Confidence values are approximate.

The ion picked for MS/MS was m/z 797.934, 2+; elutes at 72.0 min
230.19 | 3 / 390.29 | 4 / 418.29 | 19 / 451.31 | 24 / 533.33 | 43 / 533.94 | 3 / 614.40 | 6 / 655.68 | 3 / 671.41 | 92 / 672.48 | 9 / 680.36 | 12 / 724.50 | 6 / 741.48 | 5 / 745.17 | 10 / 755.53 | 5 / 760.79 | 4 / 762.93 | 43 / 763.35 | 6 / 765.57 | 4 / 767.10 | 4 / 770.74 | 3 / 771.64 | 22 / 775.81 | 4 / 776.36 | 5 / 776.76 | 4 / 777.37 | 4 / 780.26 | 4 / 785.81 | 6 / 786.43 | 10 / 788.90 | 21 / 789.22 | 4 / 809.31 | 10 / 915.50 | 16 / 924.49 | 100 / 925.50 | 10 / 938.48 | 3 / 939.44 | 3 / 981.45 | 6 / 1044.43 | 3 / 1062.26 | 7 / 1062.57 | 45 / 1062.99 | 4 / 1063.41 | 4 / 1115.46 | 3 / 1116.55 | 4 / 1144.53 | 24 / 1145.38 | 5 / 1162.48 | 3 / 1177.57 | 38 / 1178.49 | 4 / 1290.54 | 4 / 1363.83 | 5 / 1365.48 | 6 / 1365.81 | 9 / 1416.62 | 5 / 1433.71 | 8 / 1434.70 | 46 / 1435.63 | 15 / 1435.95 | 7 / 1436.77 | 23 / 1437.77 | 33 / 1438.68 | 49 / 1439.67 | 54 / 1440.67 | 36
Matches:
  [TMTpro]-IDFEDGYK[TMTpro] - 0.99
Modified residues: a TMTpro tag on the N-terminus and a TMTpro tag on K8 | Calculated mass: 1593.8536 Da | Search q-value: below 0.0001 | Order not fixed by the main ion series: none
Peak identities: a1 at 390.29 | b1 at 418.29 | y1 at 451.31 | b2 at 533.33 | y2 at 614.40 | y3 at 671.41 | y3 13C at 672.48 | b3 at 680.36 | y4 at 786.43 | parent-H2O²⁺ at 788.90 | b4 at 809.31 | y5 at 915.50 | b5 at 924.49 | b5 13C at 925.50 | b6 at 981.45 | y6 at 1062.57 | a7 at 1116.55 | b7 at 1144.53 | b7 13C at 1145.38 | y7 at 1177.57 | y7 13C at 1178.49

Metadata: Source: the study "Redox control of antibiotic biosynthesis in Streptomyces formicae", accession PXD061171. Sample: Streptomyces formicae. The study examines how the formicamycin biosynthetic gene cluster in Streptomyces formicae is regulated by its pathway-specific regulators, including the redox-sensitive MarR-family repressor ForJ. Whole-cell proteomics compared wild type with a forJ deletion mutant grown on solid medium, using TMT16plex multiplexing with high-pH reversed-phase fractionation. Experimental condition: material: whole-cell biomass; medium: SFM agar; time: 5 days growth. The digestion used trypsin. Instrument: Orbitrap Eclipse, CID. MS2 resolution: low (0.5 m/z tolerance).